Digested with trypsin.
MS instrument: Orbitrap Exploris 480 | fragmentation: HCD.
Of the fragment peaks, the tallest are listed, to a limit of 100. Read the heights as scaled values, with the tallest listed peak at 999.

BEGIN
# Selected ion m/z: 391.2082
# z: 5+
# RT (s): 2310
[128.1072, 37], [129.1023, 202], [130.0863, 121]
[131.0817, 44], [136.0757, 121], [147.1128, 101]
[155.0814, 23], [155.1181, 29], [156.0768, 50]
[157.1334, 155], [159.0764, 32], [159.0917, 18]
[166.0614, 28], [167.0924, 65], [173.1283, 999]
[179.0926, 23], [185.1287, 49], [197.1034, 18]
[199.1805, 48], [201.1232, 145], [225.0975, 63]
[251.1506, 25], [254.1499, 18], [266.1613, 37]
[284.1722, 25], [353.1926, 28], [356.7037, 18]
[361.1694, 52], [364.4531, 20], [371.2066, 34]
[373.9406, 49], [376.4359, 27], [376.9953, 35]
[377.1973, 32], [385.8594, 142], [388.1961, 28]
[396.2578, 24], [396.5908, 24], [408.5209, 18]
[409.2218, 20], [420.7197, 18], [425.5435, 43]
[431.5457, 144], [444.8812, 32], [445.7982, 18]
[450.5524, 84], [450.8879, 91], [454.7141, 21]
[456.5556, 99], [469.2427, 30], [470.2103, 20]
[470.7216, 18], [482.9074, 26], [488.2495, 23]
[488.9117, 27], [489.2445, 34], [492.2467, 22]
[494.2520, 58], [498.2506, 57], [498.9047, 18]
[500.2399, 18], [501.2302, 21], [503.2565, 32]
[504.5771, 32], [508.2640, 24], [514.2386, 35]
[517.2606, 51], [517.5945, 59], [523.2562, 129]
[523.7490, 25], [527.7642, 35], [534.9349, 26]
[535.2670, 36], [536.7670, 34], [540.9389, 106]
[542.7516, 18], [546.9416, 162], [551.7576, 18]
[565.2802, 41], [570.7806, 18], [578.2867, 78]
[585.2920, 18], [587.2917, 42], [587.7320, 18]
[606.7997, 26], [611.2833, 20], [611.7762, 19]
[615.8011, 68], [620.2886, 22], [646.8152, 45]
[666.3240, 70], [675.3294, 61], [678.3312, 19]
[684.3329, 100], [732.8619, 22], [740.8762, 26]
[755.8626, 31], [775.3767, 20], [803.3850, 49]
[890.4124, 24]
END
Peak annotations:
173.1283 a2
129.1023 y1-18
546.9416 y14^3
157.1334 internal LA-28
201.1232 b2
130.0863 y1-17
136.0757 immonium Y
147.1128 y1
684.3329 y11^2
456.5556 y11^3
578.2867 y10-18^2
225.0975 internal HS
675.3294 y11-18^2
494.2520 y12^3
185.1287 internal LA
131.0817 internal AS-28
587.2917 y10^2
266.1613 y2-18
527.7642 y9-18^2
371.2066 y3
536.7670 y9^2
159.0764 internal AS
353.1926 y3-18
740.8762 y12^2
284.1722 y2
508.2640 y4
775.3767 y13-18^2
409.2218 internal LH[Carbamidomethyl]T
197.1034 internal HS-28
Rank 1: SLLASLH[Carbamidomethyl]TSRSAYHSHK
Estimated probability: 55%
Next best: SLLASLHTSRSAYH[Carbamidomethyl]SHK (confidence 10%); other (confidence 35%)
Measured neutral mass: 1951.005 Da